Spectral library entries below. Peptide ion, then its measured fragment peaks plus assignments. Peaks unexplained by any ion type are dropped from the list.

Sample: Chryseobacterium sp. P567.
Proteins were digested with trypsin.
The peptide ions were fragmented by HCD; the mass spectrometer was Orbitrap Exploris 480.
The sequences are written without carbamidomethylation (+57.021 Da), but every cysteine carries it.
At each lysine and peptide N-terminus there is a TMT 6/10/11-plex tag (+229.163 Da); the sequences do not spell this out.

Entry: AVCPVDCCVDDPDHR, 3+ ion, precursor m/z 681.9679
110.071	5	H immonium
133.043	32	C(cam) immonium
169.134	24	internal PV-CO
175.119	15	y(1)
197.129	2	internal PV
230.170	5	whole tag
262.632	8	y(4)++
273.212	2	a(1)
276.065	5	internal DC
294.167	4	y(2)-H2O
295.152	2	y(2)-NH3
301.207	9	b(1)
312.155	15	internal PVD
312.177	76	y(2)
320.145	2	y(5)++
321.068	3	internal CC
372.281	3	a(2)
400.276	30	b(2)
427.204	3	y(3)
436.095	3	internal DCC
472.185	3	internal CPVD
506.247	3	y(4)-H2O
507.232	3	y(4)-NH3
524.257	61	y(4)
532.312	10	a(3)
560.306	100	b(3)
639.284	11	y(5)
657.361	3	b(4)
728.433	8	a(5)
754.311	16	y(6)
756.427	17	b(5)
853.378	11	y(7)
871.453	26	b(6)
1003.492	2	a(7)
1013.409	8	y(8)
1031.486	4	b(7)
1163.520	2	a(8)
1173.439	6	y(9)
1191.516	2	b(8)
1288.468	9	y(10)
Reliability: confident